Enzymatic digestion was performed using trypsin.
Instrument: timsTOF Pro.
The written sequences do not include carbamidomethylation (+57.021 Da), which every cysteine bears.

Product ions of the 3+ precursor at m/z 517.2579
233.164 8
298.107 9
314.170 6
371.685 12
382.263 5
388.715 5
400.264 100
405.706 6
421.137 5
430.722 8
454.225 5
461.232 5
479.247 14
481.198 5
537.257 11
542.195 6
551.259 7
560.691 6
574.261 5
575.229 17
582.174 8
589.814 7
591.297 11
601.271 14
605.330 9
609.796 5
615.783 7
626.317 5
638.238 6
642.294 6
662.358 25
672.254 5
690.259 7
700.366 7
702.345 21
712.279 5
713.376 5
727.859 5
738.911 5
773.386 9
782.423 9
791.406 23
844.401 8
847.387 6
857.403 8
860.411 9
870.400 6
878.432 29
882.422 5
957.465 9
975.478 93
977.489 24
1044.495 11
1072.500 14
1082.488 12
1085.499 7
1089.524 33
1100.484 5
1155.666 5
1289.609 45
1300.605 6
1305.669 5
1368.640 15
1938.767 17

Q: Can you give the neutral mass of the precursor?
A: Take the m/z, subtract 1.00728, multiply what remains by 3, and you get 1548.752 Da.

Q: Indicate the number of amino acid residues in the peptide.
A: Length: 13 residues.

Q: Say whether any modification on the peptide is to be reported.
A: Negative.

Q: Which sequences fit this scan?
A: FLAENPSEFDPRK
Reliability: firm
Also possible: none found

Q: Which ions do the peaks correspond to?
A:
m/z 233.164: a_2
m/z 314.170: LAE internal
m/z 400.264: y_3
m/z 430.722: y_7-H2O++
m/z 461.232: b_4
m/z 479.247: y_8-H2O++
m/z 601.271: y_10-NH3++
m/z 609.796: y_10++
m/z 662.358: y_5
m/z 702.345: b_12++
m/z 773.386: y_6-H2O
m/z 791.406: y_6
m/z 860.411: y_7-H2O
m/z 870.400: b_8-H2O
m/z 878.432: y_7
m/z 957.465: y_8-H2O
m/z 975.478: y_8
m/z 1072.500: y_9-NH3
m/z 1089.524: y_9
m/z 1289.609: y_11

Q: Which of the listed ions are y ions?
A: y3, y5, y6, y7, y8, y9, y10 and y11.

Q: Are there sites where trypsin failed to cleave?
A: Number missed: 1, directly after R12.